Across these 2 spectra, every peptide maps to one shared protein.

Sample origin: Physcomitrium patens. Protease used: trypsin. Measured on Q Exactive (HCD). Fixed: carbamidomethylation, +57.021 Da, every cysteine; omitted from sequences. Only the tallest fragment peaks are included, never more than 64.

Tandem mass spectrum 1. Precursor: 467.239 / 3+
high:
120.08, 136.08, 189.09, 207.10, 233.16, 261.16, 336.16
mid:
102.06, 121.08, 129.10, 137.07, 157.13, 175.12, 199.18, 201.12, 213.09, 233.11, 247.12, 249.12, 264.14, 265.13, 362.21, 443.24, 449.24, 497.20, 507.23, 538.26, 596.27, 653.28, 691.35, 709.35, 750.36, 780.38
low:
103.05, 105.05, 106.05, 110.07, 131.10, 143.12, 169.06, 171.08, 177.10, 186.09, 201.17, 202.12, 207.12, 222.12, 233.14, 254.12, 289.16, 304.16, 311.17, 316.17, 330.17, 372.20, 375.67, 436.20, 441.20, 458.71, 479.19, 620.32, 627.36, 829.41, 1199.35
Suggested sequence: ETHEVIAIAM(ox)NR
Match probability: 99%
Close rivals: -
Identified fragments: 507.23: y4, 443.24: y4-64, 596.27: b5, 780.38: b7, 709.35: b6, 497.20: b4, 102.06: a1, 175.12: y1, 691.35: y6, 213.09: b2-18, 620.32: y5, 479.19: b4-18, 627.36: y6-64, 436.20: y3, 254.12: y4(2+), 372.20: y3-64, 222.12: y4-64(2+), 110.07: imm. H, 289.16: y2

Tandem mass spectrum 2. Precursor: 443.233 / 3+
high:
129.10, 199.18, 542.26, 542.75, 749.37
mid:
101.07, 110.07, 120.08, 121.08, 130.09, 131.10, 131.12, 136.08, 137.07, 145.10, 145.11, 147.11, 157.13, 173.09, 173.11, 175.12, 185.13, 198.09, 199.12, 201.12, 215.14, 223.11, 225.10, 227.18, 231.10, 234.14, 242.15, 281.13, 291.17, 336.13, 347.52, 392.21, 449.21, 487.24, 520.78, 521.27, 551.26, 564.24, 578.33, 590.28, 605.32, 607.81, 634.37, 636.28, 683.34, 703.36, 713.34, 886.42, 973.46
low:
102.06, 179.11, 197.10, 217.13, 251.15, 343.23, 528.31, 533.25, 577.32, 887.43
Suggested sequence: LLQSHLDETGSK
Match probability: 99%
Close rivals: -
Identified fragments: 199.18: a2, 542.75: y10-17(2+), 129.10: y1-18, 749.37: y7, 542.26: y10-18(2+), 110.07: imm. H, 147.11: y1, 636.28: y6, 487.24: y9(2+), 973.46: y9, 607.81: y11(2+), 130.09: y1-17, 101.07: imm. Q, 392.21: y4, 234.14: y2, 242.15: int(LQ), 225.10: int(SH), 231.10: int(ET), 886.42: y8, 291.17: y3, 227.18: b2, 551.26: y10(2+), 102.06: imm. E, 251.15: int(HL), 197.10: int(SH-28)

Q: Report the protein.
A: glutamate synthase (ferredoxin) (LOC112286024, A0A7I4EPB0).